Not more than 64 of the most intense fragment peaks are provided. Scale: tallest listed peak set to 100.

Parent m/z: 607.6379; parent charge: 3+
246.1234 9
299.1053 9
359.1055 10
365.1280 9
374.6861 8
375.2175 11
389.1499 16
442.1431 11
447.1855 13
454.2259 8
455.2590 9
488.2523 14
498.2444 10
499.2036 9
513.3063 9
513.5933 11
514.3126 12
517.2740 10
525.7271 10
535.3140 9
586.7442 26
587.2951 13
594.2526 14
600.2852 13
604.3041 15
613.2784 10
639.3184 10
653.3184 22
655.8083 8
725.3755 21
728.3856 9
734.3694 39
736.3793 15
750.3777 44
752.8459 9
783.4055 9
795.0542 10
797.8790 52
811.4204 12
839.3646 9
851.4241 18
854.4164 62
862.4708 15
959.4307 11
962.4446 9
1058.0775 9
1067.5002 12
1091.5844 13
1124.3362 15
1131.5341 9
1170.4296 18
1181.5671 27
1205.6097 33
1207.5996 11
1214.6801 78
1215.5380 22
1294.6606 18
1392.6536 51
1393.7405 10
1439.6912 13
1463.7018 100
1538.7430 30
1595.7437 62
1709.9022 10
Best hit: ILMADADGATKFPDVEK (confidence 0.99)
Elemental formula: C80H129N19O27S | Calculated mass: 1819.9026 Da | Error: -5.9 ppm | Matched intensity: 32% | Backbone bonds with an ion: 10 of 16 | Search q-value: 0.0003 | Source protein: Dolichyl-phosphate beta-glucosyltransferase (Alg5, Q9DB25) | Residues: 159-175 | Measured neutral mass: 1819.892 Da
Peak assignments:
375.2175	y3
389.1499	int MADA
488.2523	int KFPD
587.2951	y5
639.3184	y12++
734.3694	y6
797.8790	y15++
854.4164	y16++
862.4708	y7
1091.5844	y10
1392.6536	y13
1463.7018	y14

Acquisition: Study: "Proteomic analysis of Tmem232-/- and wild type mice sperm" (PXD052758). Biological source: Mus musculus. Recorded for this sample: material: sperm from caudal epididymis; time: 8 weeks old; multiplexed genotypes: Tmem232 knockout and wild type. The digestion used trypsin. MS instrument: timsTOF Pro. Where isotope peaks gave a fragment's charge, it was converted to its singly charged m/z.